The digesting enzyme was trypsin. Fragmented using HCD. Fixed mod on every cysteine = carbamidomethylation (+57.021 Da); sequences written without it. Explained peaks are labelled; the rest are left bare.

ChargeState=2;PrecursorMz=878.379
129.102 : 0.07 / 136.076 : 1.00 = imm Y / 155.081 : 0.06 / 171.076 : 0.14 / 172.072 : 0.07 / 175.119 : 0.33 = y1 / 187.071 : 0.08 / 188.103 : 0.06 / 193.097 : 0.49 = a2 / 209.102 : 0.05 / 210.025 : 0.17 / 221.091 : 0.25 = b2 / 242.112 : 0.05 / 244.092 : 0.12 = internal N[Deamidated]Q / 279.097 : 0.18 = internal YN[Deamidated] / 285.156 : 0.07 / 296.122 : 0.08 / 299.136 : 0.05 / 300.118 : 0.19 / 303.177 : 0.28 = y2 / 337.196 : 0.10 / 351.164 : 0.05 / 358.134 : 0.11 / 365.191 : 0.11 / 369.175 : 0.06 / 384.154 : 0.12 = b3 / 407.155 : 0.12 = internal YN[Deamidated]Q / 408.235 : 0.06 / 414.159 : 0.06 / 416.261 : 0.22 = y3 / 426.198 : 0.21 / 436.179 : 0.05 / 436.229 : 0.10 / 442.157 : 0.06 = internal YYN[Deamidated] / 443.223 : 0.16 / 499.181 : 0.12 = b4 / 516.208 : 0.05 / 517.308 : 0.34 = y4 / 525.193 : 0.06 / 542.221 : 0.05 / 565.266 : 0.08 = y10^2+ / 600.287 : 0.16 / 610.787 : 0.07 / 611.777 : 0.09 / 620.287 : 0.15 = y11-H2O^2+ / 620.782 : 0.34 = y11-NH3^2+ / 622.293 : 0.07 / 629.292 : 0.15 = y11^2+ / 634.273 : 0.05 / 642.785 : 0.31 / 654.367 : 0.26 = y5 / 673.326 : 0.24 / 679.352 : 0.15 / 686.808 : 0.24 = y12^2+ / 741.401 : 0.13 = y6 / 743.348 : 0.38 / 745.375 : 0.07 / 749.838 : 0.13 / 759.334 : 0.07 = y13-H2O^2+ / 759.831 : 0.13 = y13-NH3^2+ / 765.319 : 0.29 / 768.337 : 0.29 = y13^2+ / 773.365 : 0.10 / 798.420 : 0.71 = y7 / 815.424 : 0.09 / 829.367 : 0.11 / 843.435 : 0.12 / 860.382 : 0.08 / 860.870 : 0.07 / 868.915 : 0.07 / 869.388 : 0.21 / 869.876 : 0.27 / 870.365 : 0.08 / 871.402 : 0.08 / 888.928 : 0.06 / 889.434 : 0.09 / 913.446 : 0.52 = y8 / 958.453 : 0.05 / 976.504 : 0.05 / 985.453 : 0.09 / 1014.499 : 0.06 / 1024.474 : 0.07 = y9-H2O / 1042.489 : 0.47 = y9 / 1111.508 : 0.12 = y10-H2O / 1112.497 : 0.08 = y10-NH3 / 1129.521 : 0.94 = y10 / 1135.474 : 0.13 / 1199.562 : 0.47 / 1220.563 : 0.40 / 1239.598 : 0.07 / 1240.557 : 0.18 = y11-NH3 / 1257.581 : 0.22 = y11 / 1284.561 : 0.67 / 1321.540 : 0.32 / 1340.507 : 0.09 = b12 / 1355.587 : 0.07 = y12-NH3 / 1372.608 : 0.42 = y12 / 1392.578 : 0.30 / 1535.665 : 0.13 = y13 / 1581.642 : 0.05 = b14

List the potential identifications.
GYYN[Deamidated]QSEDGSHTLQR
Conf.: confident

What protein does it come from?
HLA class I histocompatibility antigen, C alpha chain (HLA-C, P10321), residues 107 to 121.